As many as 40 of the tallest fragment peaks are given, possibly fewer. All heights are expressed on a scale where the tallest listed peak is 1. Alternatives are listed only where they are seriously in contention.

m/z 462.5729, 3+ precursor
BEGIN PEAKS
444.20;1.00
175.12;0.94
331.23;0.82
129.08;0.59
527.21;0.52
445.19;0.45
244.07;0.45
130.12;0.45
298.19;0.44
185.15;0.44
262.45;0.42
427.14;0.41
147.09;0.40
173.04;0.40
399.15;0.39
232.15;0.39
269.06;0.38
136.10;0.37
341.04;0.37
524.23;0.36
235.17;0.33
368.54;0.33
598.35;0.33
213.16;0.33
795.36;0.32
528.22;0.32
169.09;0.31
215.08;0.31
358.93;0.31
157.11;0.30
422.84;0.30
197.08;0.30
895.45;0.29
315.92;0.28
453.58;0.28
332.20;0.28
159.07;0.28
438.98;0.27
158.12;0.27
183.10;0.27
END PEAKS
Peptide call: ASMHPVTAM(+15.99)LVGR
Estimated probability: 98%
Other candidates: none found
Mods: oxidation on M9
Error: +1.0 ppm
From protein: Leukotriene A-4 hydrolase (Lta4h, P24527)
Organism: Mus musculus
Order not fixed by the main ion series: M3-H4, V6-A8
Labelled peaks:
ion	m/z
y1-H2O	157.11
b2	159.07
y1	175.12
y2	232.15
y3	331.23
b4	427.14
y12^3	438.98
y4	444.20
b5	524.23
b8	795.36

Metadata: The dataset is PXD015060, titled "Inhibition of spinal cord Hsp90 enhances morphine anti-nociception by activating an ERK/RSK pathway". Source organism: Mus musculus. Experimental condition: material: spinal cord lysate; extract: SDS-PAGE gel slice, in-gel trypsin digest. Acquisition instrument: Orbitrap Fusion Lumos. Fragment m/z values are accurate only to about 0.5.